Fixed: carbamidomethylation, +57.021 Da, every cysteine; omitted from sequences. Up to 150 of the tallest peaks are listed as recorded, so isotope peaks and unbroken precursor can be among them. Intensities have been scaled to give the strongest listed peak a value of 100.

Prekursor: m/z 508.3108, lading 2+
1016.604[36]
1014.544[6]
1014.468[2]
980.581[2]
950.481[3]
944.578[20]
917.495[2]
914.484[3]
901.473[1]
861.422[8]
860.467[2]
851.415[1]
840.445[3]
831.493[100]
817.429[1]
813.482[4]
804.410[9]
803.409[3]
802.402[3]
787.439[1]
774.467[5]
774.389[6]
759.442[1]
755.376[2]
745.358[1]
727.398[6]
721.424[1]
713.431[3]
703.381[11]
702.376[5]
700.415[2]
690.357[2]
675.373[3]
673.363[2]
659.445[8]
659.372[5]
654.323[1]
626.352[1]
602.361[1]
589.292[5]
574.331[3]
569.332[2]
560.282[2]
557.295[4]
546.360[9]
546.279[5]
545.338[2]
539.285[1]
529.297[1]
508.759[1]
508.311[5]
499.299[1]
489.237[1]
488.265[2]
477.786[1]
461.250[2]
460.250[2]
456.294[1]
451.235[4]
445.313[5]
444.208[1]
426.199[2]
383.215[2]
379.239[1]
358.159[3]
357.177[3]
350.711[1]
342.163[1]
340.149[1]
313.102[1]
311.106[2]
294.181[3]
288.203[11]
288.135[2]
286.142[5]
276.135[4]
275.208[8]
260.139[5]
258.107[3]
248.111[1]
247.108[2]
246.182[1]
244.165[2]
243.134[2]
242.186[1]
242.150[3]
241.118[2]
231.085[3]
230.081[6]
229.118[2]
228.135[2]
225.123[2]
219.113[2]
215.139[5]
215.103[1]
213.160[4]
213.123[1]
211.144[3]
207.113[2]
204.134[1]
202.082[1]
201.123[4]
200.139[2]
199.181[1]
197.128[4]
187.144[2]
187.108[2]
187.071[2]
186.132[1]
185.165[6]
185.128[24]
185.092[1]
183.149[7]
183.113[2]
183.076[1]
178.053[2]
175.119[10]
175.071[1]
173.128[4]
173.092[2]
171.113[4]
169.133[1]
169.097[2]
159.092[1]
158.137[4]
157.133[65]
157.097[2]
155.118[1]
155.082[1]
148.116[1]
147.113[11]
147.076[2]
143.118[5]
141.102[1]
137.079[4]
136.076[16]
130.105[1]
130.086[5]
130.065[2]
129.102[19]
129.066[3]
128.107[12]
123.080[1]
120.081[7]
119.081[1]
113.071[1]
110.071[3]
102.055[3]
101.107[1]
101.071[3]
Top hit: ALGDLTGIKK
Posterior probability: 0.99
Next best: none
PTMs: none
Calculated monoisotopic mass: 1014.6073 Da
Matched intensity: 46%
Bond coverage: 8 of 9
Order taken from the database: G7-I8
Annotated peaks: 101.107 -> immonium K, 129.102 -> y1-H2O, 130.086 -> y1-NH3, 130.105 -> y1-H2O isotope, 143.118 -> internal LG-CO, 147.113 -> y1, 148.116 -> y1 isotope, 157.133 -> a2, 158.137 -> a2 isotope, 171.113 -> internal LG, 185.128 -> b2, 186.132 -> b2 isotope, 187.144 -> internal LT-CO, 197.128 -> internal LT-H2O, 201.123 -> internal DL-CO, 215.139 -> internal LT, 229.118 -> internal DL, 242.150 -> b3, 242.186 -> internal IK, 275.208 -> y2, 357.177 -> b4, 445.313 -> y4, 508.311 -> precursor 2+, 546.360 -> y5, 659.445 -> y6, 774.467 -> y7, 813.482 -> y8-H2O, 831.493 -> y8, 944.578 -> y9

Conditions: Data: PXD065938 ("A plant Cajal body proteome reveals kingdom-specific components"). The biological material was derived from Nicotiana benthamiana. The sample: material: leaf nuclear fractions and isolated Cajal bodies; extract: fluorescence-activated sorted nuclei and particles, crosslink reversed; method: label-free, Orbitrap Exploris 480, top20 HCD; pooled peak list. Protein cleavage by trypsin. Fragments with a clear isotope pattern were recalculated as singly charged ions.